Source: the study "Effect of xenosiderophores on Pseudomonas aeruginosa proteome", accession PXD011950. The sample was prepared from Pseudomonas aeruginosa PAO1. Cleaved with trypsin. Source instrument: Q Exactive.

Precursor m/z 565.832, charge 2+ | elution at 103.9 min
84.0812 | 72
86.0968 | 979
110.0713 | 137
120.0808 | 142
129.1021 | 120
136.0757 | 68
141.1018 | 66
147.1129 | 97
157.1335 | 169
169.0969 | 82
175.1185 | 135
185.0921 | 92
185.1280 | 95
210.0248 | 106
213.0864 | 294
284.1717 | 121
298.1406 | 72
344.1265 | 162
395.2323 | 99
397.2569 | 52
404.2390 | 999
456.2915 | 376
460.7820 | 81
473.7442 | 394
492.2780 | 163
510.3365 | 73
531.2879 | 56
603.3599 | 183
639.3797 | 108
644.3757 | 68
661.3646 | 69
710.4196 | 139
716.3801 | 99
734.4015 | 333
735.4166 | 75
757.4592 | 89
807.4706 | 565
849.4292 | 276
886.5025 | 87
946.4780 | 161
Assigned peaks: immonium K-NH3 at 84.08; immonium L/I at 86.10; immonium H at 110.07; y1-H2O at 129.10; internal PA-CO at 141.10; y1 at 147.11; internal PA at 169.10; y2 at 284.17; internal PAE at 298.14; y7-H2O++ at 395.23; y3 at 397.26; y7++ at 404.24; y8++ at 460.78; b5 at 492.28; y4 at 510.34; y5 at 639.38; internal PAELLH at 661.36; y6 at 710.42; b7 at 734.40; y7 at 807.47
Candidate: (pyro)-QVLPAELLHK, 99%
Monoisotopic mass: 1129.6495 Da; Bonds covered: 8 of 9; Order not fixed by the main ion series: Q1-V2
Further peaks fit a co-eluting peptide: LAPDMFPLAR [z=2] - y1 at 175.12; b2 at 185.13; y4 at 456.29; y5 at 603.36; y7 at 849.43; y8 at 946.48